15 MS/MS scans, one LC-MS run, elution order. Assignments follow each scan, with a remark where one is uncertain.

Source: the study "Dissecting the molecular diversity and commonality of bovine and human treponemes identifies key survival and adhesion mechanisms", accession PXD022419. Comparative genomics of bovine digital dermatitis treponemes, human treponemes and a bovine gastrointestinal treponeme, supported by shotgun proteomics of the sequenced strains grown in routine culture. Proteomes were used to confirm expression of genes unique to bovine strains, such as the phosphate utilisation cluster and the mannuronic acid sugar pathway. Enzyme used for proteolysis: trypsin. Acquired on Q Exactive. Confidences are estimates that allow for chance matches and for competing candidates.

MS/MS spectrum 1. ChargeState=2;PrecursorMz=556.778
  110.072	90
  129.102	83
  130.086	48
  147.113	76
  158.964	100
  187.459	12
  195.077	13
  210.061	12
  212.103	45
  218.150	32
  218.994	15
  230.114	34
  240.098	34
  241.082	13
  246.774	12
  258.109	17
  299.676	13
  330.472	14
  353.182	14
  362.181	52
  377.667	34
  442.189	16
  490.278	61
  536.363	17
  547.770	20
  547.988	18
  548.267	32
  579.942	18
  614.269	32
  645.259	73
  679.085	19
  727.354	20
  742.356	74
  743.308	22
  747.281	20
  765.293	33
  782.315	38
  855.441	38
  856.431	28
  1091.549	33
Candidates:
1. QEIHDHIAK + a sodium ion in place of a proton (+21.982 Da) (site open)	0.90
Measured neutral mass: 1111.541 Da
Matched peaks:
y1 147.113
y2 218.150
y6 742.356
y7 855.441
b2 258.109
b5 645.259
b6 782.315
y1-H2O 129.102
y1-NH3 130.086
b2-H2O 240.098
b2-NH3 241.082
b3-H2O 353.182
b6-NH3 765.293
a2 230.114
prec-H2O 2+ 547.770
prec-NH3 2+ 548.267
imm H 110.072

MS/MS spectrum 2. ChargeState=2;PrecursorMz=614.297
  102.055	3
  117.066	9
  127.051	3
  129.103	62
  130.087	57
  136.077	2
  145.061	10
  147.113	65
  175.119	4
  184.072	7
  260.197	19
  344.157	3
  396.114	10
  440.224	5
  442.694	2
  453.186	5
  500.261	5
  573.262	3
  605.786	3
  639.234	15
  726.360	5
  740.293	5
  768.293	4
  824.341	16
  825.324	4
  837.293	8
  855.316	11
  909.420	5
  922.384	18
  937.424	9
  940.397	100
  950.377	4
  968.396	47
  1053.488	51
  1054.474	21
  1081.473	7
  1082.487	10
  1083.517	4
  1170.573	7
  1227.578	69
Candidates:
1. GSGGDKDESLIK + a sodium ion in place of a proton (+21.982 Da) (site open)	0.90
Measured neutral mass: 1226.579 Da
Matched peaks:
y1 147.113
y2 260.197
y10 1083.517
y11 1170.573
b2 145.061
b5 396.114
b7 639.234
b9 855.316
b10 968.396
b11 1081.473
y1-H2O 129.103
y1-NH3 130.087
b2-H2O 127.051
b3-H2O 184.072
b9-H2O 837.293
b10-H2O 950.377
a2 117.066
a10 940.397
a11 1053.488
prec-NH3 2+ 605.786
imm E 102.055

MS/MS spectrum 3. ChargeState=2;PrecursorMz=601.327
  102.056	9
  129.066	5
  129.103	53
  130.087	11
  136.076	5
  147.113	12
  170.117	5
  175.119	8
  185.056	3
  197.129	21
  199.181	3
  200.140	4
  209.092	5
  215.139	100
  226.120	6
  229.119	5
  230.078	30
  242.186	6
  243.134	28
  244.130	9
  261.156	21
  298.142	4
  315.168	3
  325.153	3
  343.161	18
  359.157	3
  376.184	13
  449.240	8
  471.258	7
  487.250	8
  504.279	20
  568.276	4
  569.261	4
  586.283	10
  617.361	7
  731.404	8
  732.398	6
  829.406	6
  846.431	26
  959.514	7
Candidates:
1. ELLN[Deamidated]NIKDNK	0.75
2. ELLNN[Deamidated]IKDNK	0.20
The doubt is over which residue is modified.
Measured neutral mass: 1200.639 Da
Matched peaks, taking the likeliest candidate:
y1 147.113
y2 261.156
y3 376.184
y4 504.279
y5 617.361
y6 731.404
y7 846.431
y8 959.514
b2 243.134
y1-H2O 129.103
y1-NH3 130.087
y2-NH3 244.130
y3-NH3 359.157
y4-NH3 487.250
y7-NH3 829.406
a1 102.056
a2 215.139
int(LN[Deamidated]) 229.119
int(N[Deamidated]N) 230.078
int(IK) 242.186
int(LN[Deamidated]N) 343.161
int(N[Deamidated]NIK) 471.258

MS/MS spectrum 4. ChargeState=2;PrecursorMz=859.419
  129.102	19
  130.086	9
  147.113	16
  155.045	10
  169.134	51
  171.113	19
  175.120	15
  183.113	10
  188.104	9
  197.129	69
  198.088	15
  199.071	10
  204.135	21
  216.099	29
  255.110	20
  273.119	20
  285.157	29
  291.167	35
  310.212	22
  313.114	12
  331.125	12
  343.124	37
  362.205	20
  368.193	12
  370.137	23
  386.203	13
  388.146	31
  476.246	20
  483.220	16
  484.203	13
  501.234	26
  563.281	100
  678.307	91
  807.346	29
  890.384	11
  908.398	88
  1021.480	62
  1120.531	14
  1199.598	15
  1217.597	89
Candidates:
1. IGNTDPVITEN[Deamidated]SNASGK	0.98
Mods: deamidation on N11 | Calculated monoisotopic mass: 1716.8166 Da | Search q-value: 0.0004 | Measured neutral mass: 1716.823 Da
Matched peaks:
y1 147.113
y2 204.135
y3 291.167
y4 362.205
y5 476.246
y6 563.281
y7 678.307
y8 807.346
y9 908.398
y10 1021.480
y12 1217.597
b2 171.113
b3 285.157
b4 386.203
b5 501.234
y1-H2O 129.102
y1-NH3 130.086
y9-H2O 890.384
y12-H2O 1199.598
b4-H2O 368.193
b5-H2O 483.220
b5-NH3 484.203
int(PV-CO) 169.134
int(NT-CO) 188.104
int(PV) 197.129
int(NT-H2O) 198.088
int(NT) 216.099
int(GNT-H2O) 255.110
int(GNT) 273.119
int(PVI) 310.212
int(NTD-H2O) 313.114
int(NTD) 331.125
int(GNTD) 388.146

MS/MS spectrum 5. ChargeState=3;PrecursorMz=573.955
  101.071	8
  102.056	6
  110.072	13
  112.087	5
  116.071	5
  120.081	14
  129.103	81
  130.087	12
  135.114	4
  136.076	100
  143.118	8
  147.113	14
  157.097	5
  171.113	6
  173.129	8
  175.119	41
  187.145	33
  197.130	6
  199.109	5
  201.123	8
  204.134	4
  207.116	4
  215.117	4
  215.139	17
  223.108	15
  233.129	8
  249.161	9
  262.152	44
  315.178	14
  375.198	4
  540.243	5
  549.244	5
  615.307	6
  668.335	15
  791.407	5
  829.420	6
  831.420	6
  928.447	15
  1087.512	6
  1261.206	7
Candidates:
1. KGLVYDDPYKYDSR via the M+1 peak	0.80
Measured neutral mass: 1718.843 Da (M+1 peak)
Matched peaks:
y1 175.119
y2 262.152
y4 540.243
y5 668.335
y7 928.447
b7 791.407
imm R-NH3 112.087
imm Y 136.076

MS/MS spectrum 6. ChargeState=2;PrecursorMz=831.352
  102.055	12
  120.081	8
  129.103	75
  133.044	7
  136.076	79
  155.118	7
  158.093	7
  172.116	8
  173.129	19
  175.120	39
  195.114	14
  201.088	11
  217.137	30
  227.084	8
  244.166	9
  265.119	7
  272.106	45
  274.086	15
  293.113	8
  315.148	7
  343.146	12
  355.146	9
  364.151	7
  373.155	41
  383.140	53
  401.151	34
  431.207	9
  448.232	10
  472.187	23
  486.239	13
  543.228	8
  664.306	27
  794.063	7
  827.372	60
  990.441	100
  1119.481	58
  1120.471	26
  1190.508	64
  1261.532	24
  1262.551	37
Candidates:
1. C[Pyro-carbamidomethyl]KEAAEYYSEC[Carbamidomethyl]LR	0.75
Measured neutral mass: 1660.689 Da
Matched peaks:
y1 175.120
y3 448.232
y5 664.306
y6 827.372
y7 990.441
y8 1119.481
y9 1190.508
y10 1261.532
b2 272.106
b3 401.151
b4 472.187
b5 543.228
y1-NH3 158.093
y3-NH3 431.207
b3-H2O 383.140
a3 373.155
int(EA) 201.088
int(EY-CO) 265.119
int(EY) 293.113
int(AEY) 364.151
imm E 102.055
imm C(cam) 133.044
imm Y 136.076

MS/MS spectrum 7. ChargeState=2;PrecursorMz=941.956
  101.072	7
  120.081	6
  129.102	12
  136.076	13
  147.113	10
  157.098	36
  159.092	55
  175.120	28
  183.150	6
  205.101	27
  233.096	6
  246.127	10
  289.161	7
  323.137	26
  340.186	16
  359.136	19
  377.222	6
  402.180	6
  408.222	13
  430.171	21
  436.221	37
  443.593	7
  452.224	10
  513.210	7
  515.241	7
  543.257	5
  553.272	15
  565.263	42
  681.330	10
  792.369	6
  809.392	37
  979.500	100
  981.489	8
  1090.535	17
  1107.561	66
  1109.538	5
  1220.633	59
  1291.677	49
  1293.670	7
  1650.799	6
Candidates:
1. TMN[Deamidated]GWALQGIQQTYNR via the M+1 peak	0.90
Mods: deamidation on N3 | Calculated monoisotopic mass: 1880.8839 Da | Measured neutral mass: 1881.897 Da (M+1 peak)
Matched peaks:
y1 175.120
y2 289.161
y3 452.224
y4 553.272
y5 681.330
y6 809.392
y8 979.500
y9 1107.561
y10 1220.633
y11 1291.677
b2 233.096
y6-NH3 792.369
y9-NH3 1090.535
a2 205.101
int(N[Deamidated]GW) 359.136
int(N[Deamidated]GWA) 430.171
imm Q 101.072
imm Y 136.076
imm W 159.092

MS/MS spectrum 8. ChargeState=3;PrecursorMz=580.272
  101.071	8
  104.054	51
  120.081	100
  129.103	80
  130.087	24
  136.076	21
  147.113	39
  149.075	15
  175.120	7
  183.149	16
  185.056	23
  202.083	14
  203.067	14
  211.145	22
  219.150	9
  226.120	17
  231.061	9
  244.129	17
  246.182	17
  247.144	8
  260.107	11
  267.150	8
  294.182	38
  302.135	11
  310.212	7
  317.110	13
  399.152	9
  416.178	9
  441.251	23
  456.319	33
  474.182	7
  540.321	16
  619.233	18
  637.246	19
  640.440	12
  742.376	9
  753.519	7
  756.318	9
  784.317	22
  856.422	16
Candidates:
1. N[Deamidated]DDKYFVNSDVFFK	0.98
Mods: deamidation on N1 | Calculated monoisotopic mass: 1737.7886 Da | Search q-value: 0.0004 | Measured neutral mass: 1737.794 Da
Matched peaks:
y1 147.113
y2 294.182
y3 441.251
y4 540.321
y6 742.376
y7 856.422
b2 231.061
b4 474.182
b5 637.246
b6 784.317
y1-H2O 129.103
y1-NH3 130.087
b5-H2O 619.233
a2 203.067
a6 756.318
int(NS) 202.083
int(FV-CO) 219.150
int(DK) 244.129
int(FV) 247.144
int(SDV) 302.135
int(NSD) 317.110
int(VNSD) 416.178
imm F 120.081
imm Y 136.076

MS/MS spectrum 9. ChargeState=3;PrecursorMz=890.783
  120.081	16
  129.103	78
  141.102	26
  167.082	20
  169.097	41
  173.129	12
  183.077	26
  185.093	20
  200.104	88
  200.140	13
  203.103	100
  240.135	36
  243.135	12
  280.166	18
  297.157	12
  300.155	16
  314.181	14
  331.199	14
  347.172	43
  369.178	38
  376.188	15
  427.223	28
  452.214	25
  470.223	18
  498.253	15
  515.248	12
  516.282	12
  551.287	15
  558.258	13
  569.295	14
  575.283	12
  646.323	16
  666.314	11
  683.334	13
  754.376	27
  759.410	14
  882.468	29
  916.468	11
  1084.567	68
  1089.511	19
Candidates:
1. AQFLDALNDTPSLEAPAAETVNAKPS	0.90
Mods: none | Calculated monoisotopic mass: 2669.3184 Da | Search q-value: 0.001 | Measured neutral mass: 2669.327 Da | Termini: one end was not made by the enzyme
Matched peaks:
y2 203.103
y3 331.199
y5 516.282
y9 916.468
y11 1084.567
b2 200.104
b3 347.172
b5 575.283
b6 646.323
b7 759.410
b10 1089.511
y2-H2O 185.093
y12-H2O 2+ 569.295
b2-NH3 183.077
b5-NH3 558.258
int(AP-CO) 141.102
int(AP) 169.097
int(AK) 200.140
int(APA) 240.135
int(LE) 243.135
int(LDA) 300.155
int(NAK) 314.181
int(EAPA) 369.178
int(FLD) 376.188
int(PSLE) 427.223
int(PAAET) 470.223
imm F 120.081

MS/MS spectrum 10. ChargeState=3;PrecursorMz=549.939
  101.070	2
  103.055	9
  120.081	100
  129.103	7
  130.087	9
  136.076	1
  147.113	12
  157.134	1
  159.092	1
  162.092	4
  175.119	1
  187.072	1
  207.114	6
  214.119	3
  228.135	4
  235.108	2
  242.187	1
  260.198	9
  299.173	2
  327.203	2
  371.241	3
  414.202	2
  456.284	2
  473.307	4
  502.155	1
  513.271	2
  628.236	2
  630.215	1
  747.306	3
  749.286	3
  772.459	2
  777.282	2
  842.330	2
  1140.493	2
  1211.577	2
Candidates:
1. FSDQQFVDAINVIK and an aluminium ion in place of three protons (+23.958 Da), position not fixed by the fragments	0.90
Measured neutral mass: 1646.795 Da
Matched peaks:
y1 147.113
y2 260.198
y4 473.307
y7 772.459
b2 235.108
b4 502.155
b5 630.215
b6 777.282
y1-H2O 129.103
y1-NH3 130.087
y2-H2O 242.187
y4-NH3 456.284
a2 207.114
a6 749.286
int(DA) 187.072
int(NV) 214.119
int(IN) 228.135
int(AIN) 299.173
int(INV) 327.203
int(DAIN) 414.202
imm Q 101.070
imm F 120.081

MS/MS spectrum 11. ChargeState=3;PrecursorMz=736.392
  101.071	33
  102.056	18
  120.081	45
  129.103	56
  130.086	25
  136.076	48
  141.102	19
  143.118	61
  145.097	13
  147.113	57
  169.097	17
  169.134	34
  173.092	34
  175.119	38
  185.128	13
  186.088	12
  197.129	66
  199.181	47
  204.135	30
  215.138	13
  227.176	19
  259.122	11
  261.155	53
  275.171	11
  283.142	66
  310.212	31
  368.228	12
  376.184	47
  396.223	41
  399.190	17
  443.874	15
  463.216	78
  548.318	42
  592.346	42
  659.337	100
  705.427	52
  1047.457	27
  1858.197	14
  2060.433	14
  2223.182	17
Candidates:
1. GIPANLPVLITAGSEDPVSN[Deamidated]GGK	0.90
Mods: deamidation on N20 | Calculated monoisotopic mass: 2206.1481 Da | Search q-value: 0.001 | Measured neutral mass: 2206.154 Da
Matched peaks:
y1 147.113
y2 204.135
y3 261.155
y4 376.184
y5 463.216
y7 659.337
y11 1047.457
y1-H2O 129.103
y1-NH3 130.086
b6-H2O 548.318
a2 143.118
int(PAN) 283.142
int(LPV) 310.212
int(IPAN) 396.223
int(DPVS) 399.190
int(PANLPV) 592.346
imm E 102.056

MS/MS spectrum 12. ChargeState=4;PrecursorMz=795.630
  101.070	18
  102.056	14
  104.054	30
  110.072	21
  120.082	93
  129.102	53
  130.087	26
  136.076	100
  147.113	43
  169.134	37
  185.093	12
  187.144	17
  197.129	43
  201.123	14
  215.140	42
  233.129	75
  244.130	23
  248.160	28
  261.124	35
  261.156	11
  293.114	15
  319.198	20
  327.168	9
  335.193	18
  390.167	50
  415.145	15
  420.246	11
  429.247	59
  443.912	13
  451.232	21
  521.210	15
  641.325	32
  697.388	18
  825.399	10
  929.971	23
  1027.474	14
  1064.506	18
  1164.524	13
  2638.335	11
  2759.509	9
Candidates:
1. ITVSGVSAPVPYEMYLC[Carbamidomethyl]FHSDGNAYTATK via the M+1 peak	0.90
Mods: carbamidomethylation on C17 | Calculated monoisotopic mass: 3177.4787 Da | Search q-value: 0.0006 | Measured neutral mass: 3178.491 Da (M+1 peak)
Matched peaks:
y1 147.113
y2 248.160
y3 319.198
y4 420.246
y8 825.399
y10 1027.474
y11 1164.524
b2 215.140
y1-H2O 129.102
y1-NH3 130.087
b2-H2O 197.129
b8-H2O 697.388
a2 187.144
int(TV) 201.123
int(PY-CO) 233.129
int(VSG) 244.130
int(PY) 261.124
int(YE) 293.114
int(PYE) 390.167
int(PYEM) 521.210
imm E 102.056
imm M 104.054
imm H 110.072
imm F 120.082
imm Y 136.076

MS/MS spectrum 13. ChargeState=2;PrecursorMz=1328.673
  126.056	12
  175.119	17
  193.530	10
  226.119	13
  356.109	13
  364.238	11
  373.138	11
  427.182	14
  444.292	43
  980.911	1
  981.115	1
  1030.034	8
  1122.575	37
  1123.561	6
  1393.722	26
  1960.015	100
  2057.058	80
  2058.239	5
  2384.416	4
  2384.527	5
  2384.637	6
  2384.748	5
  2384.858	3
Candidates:
1. QEDVQPPPQMITGIGTEYIN[Deamidated]GVIR	0.90
Mods: deamidation on N20 | Calculated monoisotopic mass: 2655.3214 Da | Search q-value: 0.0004 | Measured neutral mass: 2655.331 Da
Matched peaks:
y1 175.119
y4 444.292
y10 1122.575
y13 1393.722
y18 1960.015
y19 2057.058
b3 373.138
b3-NH3 356.109
int(QP) 226.119

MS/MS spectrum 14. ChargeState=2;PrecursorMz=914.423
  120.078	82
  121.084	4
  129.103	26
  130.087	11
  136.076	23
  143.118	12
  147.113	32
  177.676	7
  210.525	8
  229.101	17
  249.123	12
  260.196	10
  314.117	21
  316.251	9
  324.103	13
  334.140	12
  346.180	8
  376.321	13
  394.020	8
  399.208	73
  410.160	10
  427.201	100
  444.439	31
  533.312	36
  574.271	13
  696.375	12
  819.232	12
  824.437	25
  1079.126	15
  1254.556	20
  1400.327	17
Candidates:
1. C[Pyro-carbamidomethyl]IGLFADEDGAYC[Carbamidomethyl]LLK	0.70
Measured neutral mass: 1826.831 Da
Matched peaks:
y1 147.113
y2 260.196
y4 533.312
y5 696.375
y7 824.437
y11 1254.556
b3 314.117
b4 427.201
b5 574.271
y1-H2O 129.103
y1-NH3 130.087
a2 229.101
a4 399.208
int(YC[Carbamidomethyl]) 324.103
int(FAD) 334.140
imm Y 136.076

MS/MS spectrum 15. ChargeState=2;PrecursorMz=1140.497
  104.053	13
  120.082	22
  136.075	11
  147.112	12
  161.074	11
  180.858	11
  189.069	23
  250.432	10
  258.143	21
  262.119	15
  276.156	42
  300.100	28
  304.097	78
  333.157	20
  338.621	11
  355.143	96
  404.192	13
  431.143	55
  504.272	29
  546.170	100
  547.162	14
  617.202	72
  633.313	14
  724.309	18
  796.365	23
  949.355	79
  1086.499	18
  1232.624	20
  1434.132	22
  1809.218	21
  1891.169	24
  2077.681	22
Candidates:
1. C[Pyro-carbamidomethyl]VGMDAFNAVFSTTYELDEK	0.70
Measured neutral mass: 2278.979 Da
Matched peaks:
y1 147.112
y2 276.156
y4 504.272
y5 633.313
y6 796.365
b3 300.100
b4 431.143
b5 546.170
b6 617.202
b9 949.355
y2-H2O 258.143
int(GM-CO) 161.074
int(GM) 189.069
int(FN) 262.119
int(GMD) 304.097
int(AFN) 333.157
int(AFNA) 404.192
imm M 104.053
imm F 120.082
imm Y 136.075